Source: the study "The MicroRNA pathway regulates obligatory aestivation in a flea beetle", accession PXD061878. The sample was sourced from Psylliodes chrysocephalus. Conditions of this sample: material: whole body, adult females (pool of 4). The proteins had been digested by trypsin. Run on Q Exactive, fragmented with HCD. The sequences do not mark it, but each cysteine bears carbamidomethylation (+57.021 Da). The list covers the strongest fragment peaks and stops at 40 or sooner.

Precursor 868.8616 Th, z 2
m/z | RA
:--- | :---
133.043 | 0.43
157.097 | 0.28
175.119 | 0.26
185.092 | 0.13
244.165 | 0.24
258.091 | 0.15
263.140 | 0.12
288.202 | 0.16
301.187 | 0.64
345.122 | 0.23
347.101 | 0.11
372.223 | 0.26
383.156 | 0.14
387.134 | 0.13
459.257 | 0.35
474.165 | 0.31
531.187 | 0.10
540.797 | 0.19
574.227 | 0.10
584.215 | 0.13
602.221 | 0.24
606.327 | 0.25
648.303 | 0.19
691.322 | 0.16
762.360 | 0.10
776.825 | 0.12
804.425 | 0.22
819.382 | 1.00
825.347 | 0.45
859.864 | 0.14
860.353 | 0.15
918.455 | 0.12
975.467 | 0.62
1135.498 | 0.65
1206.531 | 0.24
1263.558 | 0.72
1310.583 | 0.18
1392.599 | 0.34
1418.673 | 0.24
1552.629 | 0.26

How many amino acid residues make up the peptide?
The peptide has 16 residues.

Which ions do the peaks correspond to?
y1 +R = 175.119, y2 +L = 288.202, y5 +NCE = 691.322, y6 +A = 762.360, y7 +G = 819.382, y8 +V = 918.455, y9 +G = 975.467, y10 +C = 1135.498, y11 +A = 1206.531, y12 +G = 1263.558, y13 +E = 1392.599, y14 +C = 1552.629, y14 2+ = 776.825, y15 2+ +P = 825.347, b2 +SP = 185.092, b3 +C = 345.122, b4 +E = 474.165, b5 +G = 531.187, b6 +A = 602.221, b6-H2O = 584.215, a2 = 157.097, a6 = 574.227, precursor-H2O 2+ = 859.864, precursor-NH3 2+ = 860.353, PC internal = 258.091, CEG internal = 347.101, PCE internal = 387.134, immonium C(cam) = 133.043

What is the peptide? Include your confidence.
1. SPCEGACGVGANCELR	very high, 99%

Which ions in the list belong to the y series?
y1, y2, y5, y6, y7, y8, y9, y10, y11, y12, y13, y14 and y15.